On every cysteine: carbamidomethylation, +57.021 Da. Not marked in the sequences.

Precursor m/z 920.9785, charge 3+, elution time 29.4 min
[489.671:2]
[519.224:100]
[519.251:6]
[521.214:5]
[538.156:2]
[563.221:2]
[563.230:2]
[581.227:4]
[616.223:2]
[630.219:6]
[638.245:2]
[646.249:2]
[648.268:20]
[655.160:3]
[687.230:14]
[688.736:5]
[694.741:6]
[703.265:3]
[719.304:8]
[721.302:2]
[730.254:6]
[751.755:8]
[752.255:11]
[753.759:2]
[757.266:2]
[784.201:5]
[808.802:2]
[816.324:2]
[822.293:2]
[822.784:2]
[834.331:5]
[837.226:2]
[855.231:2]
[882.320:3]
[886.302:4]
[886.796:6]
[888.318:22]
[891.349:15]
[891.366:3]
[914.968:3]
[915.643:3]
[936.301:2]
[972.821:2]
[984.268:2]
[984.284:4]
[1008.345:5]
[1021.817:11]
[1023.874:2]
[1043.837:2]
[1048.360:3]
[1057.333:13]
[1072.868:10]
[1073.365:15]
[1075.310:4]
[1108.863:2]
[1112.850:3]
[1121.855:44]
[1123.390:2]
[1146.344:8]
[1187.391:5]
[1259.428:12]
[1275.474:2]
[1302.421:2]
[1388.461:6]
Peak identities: 519.224: y4 | 538.156: b8^2 | 563.221: b4 | 581.227: b10-98^2 | 630.219: b10^2 | 638.245: y12-98^2 | 648.268: y5 | 687.230: y12^2 | 694.741: b11^2 | 719.304: y6 | 730.254: b12^2 | 751.755: y13^2 | 752.255: y13^2 iso1 | 816.324: y7-18 | 834.331: y7 | 886.796: b15-98^2 | 888.318: precursor-98^3 | 891.349: y8 | 914.968: precursor-18^3 | 972.821: b17-98^2 | 1008.345: b18-98^2 | 1021.817: b17^2 | 1048.360: b9-98 | 1057.333: b18^2 | 1072.868: b19-98^2 | 1073.365: b19-98^2 iso1 | 1075.310: b8 | 1112.850: b19-18^2 | 1121.855: b19^2 | 1146.344: b9 | 1187.391: y10 | 1259.428: b10 | 1275.474: y12-98 | 1302.421: y11 | 1388.461: b11
Interpretation: DHFYS(+79.97)DDDAIEADS(+79.97)EGDAEPCDK
P(correct): 85%
Also possible: DHFY(+79.97)SDDDAIEADS(+79.97)EGDAEPCDK (15%)
Modifications: phosphorylation on S5 and phosphorylation on S14; Theoretical neutral mass: 2759.9096 Da; Precursor error: +1.5 ppm; Bond coverage: 12 of 22; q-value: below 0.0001; Protein: RRP15-like protein (RRP15, Q9Y3B9); Location: 54-76

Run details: Organism(s): Homo sapiens. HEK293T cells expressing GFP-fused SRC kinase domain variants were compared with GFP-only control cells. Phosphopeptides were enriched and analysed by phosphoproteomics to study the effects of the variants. Proteolysis: trypsin.